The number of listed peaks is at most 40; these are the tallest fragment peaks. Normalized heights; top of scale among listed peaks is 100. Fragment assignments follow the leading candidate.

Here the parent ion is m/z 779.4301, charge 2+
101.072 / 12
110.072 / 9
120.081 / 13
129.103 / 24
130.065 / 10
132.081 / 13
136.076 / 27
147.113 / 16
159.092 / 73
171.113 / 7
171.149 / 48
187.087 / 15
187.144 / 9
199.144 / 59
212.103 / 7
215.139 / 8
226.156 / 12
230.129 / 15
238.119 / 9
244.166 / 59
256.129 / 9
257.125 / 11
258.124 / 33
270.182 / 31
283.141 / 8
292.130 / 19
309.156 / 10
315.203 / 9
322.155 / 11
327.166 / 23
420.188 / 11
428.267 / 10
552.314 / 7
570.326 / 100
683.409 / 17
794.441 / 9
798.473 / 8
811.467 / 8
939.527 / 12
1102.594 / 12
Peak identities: y1+ +K = 147.11; y2+ +P = 244.17; y3+ +A = 315.20; y6+ +PGT = 570.33; y7+ +I = 683.41; y8+ +Q = 811.47; y9+ +Q = 939.53; y10+ +Y = 1102.59; b2+ +VV = 199.14; b3+ +A = 270.18; y1-H2O+ = 129.10; y2-H2O+ = 226.16; y6-H2O+ = 552.31; y8-NH3+ = 794.44; a2+ = 171.15; int. VA = 171.11; int. AW-CO = 230.13; int. PGT-H2O = 238.12; int. PGT = 256.13; int. QQ = 257.13; int. AW = 258.12; int. YQ = 292.13; int. PGTA = 327.17; int. YQQ = 420.19; Imm-Q = 101.07; Imm-Y = 136.08; Imm-W = 159.09
Putative peptide: VVAWYQQIPGTAPK
Match confidence: confident, 99%
Modified residues: none | Molecular formula: C74H112N18O19 | Calculated monoisotopic mass: 1556.8351 Da | Bonds covered: 10 of 13 | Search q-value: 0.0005 | Organism: Equus caballus | Measured neutral mass: 1556.846 Da | Residues the ladder does not order: P9-T11

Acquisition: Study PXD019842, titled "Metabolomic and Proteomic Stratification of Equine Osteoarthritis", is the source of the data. Sample source (organism): Equus caballus. Recorded for this sample: material: synovial fluid; extract: native (no depletion). The proteins underwent trypsin digestion. Measurements were performed with Q Exactive as the instrument.